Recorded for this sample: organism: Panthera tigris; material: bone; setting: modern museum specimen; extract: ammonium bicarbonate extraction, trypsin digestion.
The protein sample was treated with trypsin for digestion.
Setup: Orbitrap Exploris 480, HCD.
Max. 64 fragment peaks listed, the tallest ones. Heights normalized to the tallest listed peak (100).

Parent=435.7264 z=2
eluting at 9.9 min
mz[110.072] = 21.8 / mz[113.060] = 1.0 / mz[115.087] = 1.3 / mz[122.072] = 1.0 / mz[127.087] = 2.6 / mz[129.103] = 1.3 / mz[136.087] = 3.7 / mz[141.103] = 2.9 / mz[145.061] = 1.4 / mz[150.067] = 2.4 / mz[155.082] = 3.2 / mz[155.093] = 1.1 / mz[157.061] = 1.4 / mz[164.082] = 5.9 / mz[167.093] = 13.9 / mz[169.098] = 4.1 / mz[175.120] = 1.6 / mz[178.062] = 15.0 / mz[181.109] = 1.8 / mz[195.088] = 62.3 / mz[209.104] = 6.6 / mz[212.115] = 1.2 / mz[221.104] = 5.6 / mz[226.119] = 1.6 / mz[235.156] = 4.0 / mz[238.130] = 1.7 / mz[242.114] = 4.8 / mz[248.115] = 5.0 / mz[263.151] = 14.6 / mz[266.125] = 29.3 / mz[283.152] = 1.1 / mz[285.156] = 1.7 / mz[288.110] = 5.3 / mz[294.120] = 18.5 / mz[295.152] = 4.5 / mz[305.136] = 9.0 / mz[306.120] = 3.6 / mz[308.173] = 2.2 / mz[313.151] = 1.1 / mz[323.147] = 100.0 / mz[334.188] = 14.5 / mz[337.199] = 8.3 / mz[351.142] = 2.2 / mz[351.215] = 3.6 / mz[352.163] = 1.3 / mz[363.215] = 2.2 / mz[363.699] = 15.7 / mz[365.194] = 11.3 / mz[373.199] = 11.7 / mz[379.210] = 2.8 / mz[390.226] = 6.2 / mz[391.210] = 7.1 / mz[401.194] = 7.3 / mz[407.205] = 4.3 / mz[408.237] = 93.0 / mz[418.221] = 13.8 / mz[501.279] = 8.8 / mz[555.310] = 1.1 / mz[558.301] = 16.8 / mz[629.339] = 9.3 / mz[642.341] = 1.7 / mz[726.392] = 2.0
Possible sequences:
  SGPAGPTGAR - likely, 80%
  none of these - long shot, 20%
Measured neutral mass: 869.438 Da
Assignments: 145.061: b2, 175.120: y1, 242.114: b3, 285.156: a4, 313.151: b4, 352.163: b5-H2O, 363.699: y8++, 501.279: y5, 558.301: y6, 629.339: y7, 726.392: y8